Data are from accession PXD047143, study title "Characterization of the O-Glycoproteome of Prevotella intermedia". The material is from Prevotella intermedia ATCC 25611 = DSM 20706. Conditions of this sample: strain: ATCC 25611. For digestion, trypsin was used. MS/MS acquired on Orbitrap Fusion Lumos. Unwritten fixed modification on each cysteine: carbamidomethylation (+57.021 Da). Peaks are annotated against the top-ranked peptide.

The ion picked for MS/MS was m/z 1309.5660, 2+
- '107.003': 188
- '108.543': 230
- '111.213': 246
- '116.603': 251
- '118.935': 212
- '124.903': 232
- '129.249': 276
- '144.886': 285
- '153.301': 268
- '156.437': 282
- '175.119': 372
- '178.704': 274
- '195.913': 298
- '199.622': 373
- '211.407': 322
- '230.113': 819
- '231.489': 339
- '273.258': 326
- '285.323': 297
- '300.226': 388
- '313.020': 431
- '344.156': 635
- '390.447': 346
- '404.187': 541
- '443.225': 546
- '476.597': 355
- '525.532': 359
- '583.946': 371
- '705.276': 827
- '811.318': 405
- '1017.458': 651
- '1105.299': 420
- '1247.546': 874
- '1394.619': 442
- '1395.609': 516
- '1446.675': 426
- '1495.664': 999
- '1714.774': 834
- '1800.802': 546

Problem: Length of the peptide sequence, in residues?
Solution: It contains 23 residues.

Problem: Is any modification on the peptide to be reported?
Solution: No, none.

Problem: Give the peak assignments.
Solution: 175.119 = y1, 404.187 = y3, 705.276 = y6, 1017.458 = y9, 1247.546 = y11, 1394.619 = y12, 1495.664 = y13, 230.113 = b2, 344.156 = b3, 443.225 = b4

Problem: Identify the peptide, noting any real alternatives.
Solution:
  TQNVMDESAFTFTEAQLGEDNDR - 0.99

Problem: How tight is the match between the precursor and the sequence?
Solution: The expected m/z is 1309.5692, making the error -2.4 ppm.

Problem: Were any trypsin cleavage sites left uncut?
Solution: No missed cleavages.

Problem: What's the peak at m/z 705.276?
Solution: The m/z 705.276 peak is y6, meaning the last 6 residues (GEDNDR), charge 1+.